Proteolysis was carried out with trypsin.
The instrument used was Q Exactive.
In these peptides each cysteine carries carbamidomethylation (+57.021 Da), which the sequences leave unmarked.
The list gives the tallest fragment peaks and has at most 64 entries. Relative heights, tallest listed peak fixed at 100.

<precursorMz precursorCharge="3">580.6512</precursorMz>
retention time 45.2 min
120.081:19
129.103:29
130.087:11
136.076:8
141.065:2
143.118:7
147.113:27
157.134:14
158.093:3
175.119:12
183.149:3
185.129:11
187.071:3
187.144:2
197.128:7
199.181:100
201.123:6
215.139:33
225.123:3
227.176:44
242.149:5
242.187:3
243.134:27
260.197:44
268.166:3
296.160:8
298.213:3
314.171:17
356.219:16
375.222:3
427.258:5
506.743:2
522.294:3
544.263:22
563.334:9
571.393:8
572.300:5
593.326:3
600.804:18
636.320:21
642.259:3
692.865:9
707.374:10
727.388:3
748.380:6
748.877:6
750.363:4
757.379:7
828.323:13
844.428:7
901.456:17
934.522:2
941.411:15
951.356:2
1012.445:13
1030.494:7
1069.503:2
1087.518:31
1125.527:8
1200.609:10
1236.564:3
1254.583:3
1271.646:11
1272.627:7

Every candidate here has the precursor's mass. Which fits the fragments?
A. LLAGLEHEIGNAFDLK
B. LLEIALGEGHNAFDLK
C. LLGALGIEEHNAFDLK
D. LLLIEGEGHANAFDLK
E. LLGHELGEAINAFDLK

Selected: B, LLEIALGEGHNAFDLK. Looking at matched b and y ions, we get 11 for A, 19 for B, 10 for C, 8 for D and 8 for E.

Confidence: 99%
Fragment matches: 147.113 y1 +K, 260.197 y2 +L, 375.222 y3 +D, 522.294 y4 +F, 593.326 y5 +A, 707.374 y6 +N, 844.428 y7 +H, 901.456 y8 +G, 1030.494 y9 +E, 1087.518 y10 +G, 544.263 y10++, 1200.609 y11 +L, 600.804 y11++, 1271.646 y12 +A, 636.320 y12++, 692.865 y13++ +I, 757.379 y14++ +E, 227.176 b2 +LL, 356.219 b3 +E, 129.103 y1-H2O, 130.087 y1-NH3, 242.187 y2-H2O, 506.743 y9-H2O++, 1069.503 y10-H2O, 748.380 y14-H2O++, 748.877 y14-NH3++, 199.181 a2, 157.134 int. IA-CO, 185.129 int. IA, 187.071 int. GE, 215.139 int. LE-CO, 225.123 int. LE-H2O, 242.149 int. ALG, 243.134 int. LE, 296.160 int. EIA-H2O, 298.213 int. IAL, 314.171 int. EIA, 427.258 int. LEIA, 120.081 F immonium